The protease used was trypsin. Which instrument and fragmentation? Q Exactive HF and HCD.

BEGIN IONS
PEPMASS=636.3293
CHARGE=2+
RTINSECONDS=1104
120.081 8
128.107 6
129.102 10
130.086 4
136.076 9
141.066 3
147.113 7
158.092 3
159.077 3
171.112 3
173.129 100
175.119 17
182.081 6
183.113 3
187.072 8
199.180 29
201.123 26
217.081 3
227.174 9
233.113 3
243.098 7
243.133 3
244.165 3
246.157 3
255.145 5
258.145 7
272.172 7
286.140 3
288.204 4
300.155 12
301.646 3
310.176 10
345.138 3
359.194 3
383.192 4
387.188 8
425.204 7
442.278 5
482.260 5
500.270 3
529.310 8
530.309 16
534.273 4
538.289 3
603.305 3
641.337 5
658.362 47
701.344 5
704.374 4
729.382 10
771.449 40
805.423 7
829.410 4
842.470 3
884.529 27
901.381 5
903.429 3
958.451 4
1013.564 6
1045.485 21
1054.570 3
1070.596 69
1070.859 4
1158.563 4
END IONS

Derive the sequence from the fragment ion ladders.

Precursor m/z 636.3293, charge 2+, neutral mass 1270.644 Da.

y series, C-terminal end first, starting from the mass of water plus a proton (19.018):
y1 147.113: +128.095 = K
y2 310.176: +163.063 = Y
y3 425.204: +115.028 = D
y4 538.289: +113.085 = L/I
y5 701.344: +163.055 = Y
y6 829.410: +128.066 = Q
y7 958.451: +129.041 = E
y8 1045.485: +87.034 = S
y9 1158.563: +113.078 = L/I
Step from the final y ion to the whole peptide (MH+): 113.09 = L/I

The peptide in the match is ILSEQYLDYK, at 1270.645 Da by calculation. Note that the steps do not separate L from I.

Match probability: 0.99
Peak identities: y1 = 147.113 | y2 = 310.176 | y3 = 425.204 | y4 = 538.289 | y5 = 701.344 | y6 = 829.410 | y7 = 958.451 | y8 = 1045.485 | y9 = 1158.563 | b2 = 227.174 | y1-18 = 129.102 | y1-17 = 130.086 | a2 = 199.180 | imm Y = 136.076
Looks chimeric with: TVGELIQNQIR, charge 2, m/z 635.86; its peaks: y1 = 175.119 | b2 = 201.123 | b3 = 258.145 | y2 = 288.204 | b4 = 387.188 | b5 = 500.270 | y4 = 530.309 | y5 = 658.362 | y6 = 771.449 | y7 = 884.529 | y9 = 1070.596